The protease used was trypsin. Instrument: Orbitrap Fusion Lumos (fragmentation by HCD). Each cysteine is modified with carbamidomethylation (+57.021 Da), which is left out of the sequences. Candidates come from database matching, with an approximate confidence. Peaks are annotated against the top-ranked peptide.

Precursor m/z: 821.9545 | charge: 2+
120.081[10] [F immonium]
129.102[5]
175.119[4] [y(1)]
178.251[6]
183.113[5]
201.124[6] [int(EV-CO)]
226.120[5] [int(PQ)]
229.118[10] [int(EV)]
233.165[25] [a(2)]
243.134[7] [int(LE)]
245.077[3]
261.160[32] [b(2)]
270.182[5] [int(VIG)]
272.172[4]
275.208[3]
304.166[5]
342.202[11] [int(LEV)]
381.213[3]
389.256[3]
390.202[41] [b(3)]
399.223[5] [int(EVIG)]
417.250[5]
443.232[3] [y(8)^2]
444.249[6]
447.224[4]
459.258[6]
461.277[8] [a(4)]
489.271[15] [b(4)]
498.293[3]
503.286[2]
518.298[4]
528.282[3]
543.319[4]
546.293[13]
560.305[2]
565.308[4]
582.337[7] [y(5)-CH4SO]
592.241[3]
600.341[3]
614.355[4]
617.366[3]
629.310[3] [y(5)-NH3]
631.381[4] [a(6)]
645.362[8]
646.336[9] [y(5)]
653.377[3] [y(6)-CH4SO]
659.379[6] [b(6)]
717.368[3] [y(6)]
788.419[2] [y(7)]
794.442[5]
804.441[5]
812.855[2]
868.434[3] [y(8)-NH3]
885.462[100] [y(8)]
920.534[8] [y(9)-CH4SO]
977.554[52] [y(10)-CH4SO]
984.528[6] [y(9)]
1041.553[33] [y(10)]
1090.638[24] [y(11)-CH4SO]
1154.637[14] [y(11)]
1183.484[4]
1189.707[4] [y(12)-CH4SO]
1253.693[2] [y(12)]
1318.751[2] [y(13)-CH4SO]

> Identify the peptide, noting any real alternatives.
1. FLEVIGVPAAPQM[Oxidation]VR, 99%